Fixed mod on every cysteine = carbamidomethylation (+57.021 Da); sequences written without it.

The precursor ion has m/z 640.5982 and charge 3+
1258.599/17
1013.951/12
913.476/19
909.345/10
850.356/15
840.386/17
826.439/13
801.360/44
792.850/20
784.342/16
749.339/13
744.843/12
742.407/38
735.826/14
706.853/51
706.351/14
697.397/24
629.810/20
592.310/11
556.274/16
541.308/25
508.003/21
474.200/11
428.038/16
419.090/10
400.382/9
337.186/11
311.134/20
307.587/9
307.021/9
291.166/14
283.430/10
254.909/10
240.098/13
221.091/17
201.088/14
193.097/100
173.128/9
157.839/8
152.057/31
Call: GYNDNFS[Phospho]ESEGVLHGSK (confidence 95%)
Modifications: phosphorylation on S7
Formula: C78H115N22O33P
Theoretical neutral mass: 1918.7735 Da
Mass error: -0.4 ppm
Bond coverage: 6 of 16
Residues whose order the peaks leave open: G1-Y2, N3-E8, G11-V12, L13-H14, G15-K17
Fragment assignments: 193.097 a2, 801.360 y15-H3PO4++, 541.308 y5, 697.397 y7, 629.810 y12-H3PO4++, 913.476 y9, 1258.599 y12-H3PO4, 221.091 b2, 556.274 y11-H3PO4++, 850.356 y15++, 291.166 y3, 826.439 y8

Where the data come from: The study's record names Saccharomyces cerevisiae and Homo sapiens. Sample details: extract: phosphopeptides (Fe(III)-IMAC enrichment). Acquired on Orbitrap Fusion Lumos.